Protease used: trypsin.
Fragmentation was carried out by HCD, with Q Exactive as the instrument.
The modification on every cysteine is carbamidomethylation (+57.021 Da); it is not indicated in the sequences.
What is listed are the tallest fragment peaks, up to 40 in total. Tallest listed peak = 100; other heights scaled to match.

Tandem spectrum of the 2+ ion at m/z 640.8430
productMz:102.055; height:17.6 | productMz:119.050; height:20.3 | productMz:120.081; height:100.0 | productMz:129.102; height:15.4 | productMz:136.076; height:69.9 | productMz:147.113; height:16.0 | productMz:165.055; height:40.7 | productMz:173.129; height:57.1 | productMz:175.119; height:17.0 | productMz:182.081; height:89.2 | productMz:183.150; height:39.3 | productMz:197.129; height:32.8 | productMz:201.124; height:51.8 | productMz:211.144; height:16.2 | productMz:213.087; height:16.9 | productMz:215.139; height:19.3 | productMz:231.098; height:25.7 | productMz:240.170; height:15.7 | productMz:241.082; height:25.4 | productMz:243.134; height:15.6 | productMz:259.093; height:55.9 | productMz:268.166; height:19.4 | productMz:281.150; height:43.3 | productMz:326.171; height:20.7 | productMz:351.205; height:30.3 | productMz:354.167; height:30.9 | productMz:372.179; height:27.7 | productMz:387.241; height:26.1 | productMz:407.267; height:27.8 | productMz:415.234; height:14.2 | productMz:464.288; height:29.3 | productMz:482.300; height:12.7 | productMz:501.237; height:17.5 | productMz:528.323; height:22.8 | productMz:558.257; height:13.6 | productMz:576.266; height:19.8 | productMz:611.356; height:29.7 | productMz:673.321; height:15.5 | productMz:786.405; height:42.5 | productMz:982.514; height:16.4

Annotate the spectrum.
a1 = 102.055 | immonium F = 120.081 | immonium Y = 136.076 | internal-TV-CO = 173.129 | y1 = 182.081 | internal-PI-CO = 183.150 | internal-LT-H2O = 197.129 | internal-TV = 201.124 | internal-PI = 211.144 | internal-LT = 215.139 | a2 = 231.098 | b2-H2O = 241.082 | internal-EI = 243.134 | b2 = 259.093 | internal-GPI = 268.166 | y2 = 281.150 | b3-H2O = 354.167 | b3 = 372.179 | internal-IFGP = 415.234 | b4-H2O = 501.237 | b5-H2O = 558.257 | b5 = 576.266 | b6 = 673.321 | b7 = 786.405

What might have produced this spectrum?
EEIFGPILTVY (98%)

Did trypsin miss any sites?
It has none.

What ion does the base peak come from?
For m/z 120.081, the assignment is immonium F: the immonium ion of phenylalanine.

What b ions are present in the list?
b2, b3, b5, b6 and b7.